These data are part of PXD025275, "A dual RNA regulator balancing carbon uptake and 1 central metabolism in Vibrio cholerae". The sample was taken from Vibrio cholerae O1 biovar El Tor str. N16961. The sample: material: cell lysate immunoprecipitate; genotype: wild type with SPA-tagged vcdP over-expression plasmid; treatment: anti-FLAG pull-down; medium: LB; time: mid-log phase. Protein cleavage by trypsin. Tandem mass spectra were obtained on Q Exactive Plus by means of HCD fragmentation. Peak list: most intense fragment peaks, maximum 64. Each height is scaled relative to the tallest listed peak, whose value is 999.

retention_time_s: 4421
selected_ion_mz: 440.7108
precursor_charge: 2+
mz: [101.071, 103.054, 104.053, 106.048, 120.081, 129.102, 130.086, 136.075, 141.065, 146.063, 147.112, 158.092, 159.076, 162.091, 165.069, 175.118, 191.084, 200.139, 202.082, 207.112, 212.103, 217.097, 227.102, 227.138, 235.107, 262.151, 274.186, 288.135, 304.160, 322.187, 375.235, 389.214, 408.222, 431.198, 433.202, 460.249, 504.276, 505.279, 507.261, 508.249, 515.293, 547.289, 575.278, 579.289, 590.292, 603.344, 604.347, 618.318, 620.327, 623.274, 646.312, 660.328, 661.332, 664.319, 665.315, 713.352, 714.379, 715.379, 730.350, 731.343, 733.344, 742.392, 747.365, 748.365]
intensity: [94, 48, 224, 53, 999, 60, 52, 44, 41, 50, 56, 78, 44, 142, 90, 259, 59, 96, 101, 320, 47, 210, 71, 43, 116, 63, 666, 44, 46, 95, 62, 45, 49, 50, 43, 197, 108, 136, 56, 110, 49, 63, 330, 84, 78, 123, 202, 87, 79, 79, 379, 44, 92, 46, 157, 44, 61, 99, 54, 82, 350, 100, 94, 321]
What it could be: {"FSAN[Deamidated]ADVR": "near certain, 99%"}
Mods: deamidation on N4
Backbone bonds with an ion: 7 of 7
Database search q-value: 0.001
Source protein: Acyl protein synthase/acyl-CoA reductase RfbN (VC_0251, Q9KV99)
Protein positions: 588-595
Protein's organism: Vibrio cholerae
Neutral mass: 879.407 Da
Residues whose order the peaks leave open: none
Fragment assignments:
120.08  immonium F
141.07  SA-H2O internal
158.09  y1-NH3
159.08  SA internal
175.12  y1
207.11  a2
217.10  b2-H2O
235.11  b2
274.19  y2
288.14  b3-H2O
389.21  y3
460.25  y4
575.28  y5
646.31  y6
733.34  y7